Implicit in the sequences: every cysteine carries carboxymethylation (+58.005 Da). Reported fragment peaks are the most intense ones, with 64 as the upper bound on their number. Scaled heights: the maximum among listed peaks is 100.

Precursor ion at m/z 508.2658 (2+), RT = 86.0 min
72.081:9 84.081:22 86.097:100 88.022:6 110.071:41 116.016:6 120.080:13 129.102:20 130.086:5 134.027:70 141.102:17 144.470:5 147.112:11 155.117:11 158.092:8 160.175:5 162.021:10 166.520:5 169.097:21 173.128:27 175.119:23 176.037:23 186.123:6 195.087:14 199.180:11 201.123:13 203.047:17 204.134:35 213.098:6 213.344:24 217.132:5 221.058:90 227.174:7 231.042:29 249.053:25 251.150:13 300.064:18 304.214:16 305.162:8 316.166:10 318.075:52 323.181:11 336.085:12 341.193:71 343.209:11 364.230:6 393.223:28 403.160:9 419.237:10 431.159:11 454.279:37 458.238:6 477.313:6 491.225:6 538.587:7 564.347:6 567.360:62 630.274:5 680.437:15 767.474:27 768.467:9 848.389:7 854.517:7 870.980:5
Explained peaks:
  147.112 y1 +K
  204.134 y2 +G
  341.193 y3 +H
  454.279 y4 +L
  567.360 y5 +L
  680.437 y6 +I
  767.474 y7 +S
  249.053 b2 +CS
  336.085 b3 +S
  129.102 y1-H2O
  130.086 y1-NH3
  186.123 y2-H2O
  323.181 y3-H2O
  231.042 b2-H2O
  318.075 b3-H2O
  431.159 b4-H2O
  134.027 a1
  221.058 a2
  173.128 int(SI-CO)
  195.087 int(HG)
  199.180 int(IL-CO)
  201.123 int(SI)
  227.174 int(IL)
  251.150 int(LH)
  364.230 int(LLH)
  84.081 Imm-K-NH3
  86.097 Imm-L/I
  110.071 Imm-H
ID: CSSILLHGK, 99%
Modified residues: only the fixed ones
Calculated monoisotopic mass: 1014.5168 Da
Precursor error: +0.2 ppm
Share of listed intensity explained: 68%
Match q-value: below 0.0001
Observed mass: 1014.517 Da

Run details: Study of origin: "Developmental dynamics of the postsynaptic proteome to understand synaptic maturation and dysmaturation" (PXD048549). Species listed for the study: Callithrix jacchus and Mus musculus. The sample: health: normal; time: adult; extract: postsynaptic density fraction. Digestion: trypsin. MS instrument: Q Exactive HF-X | fragmentation: HCD.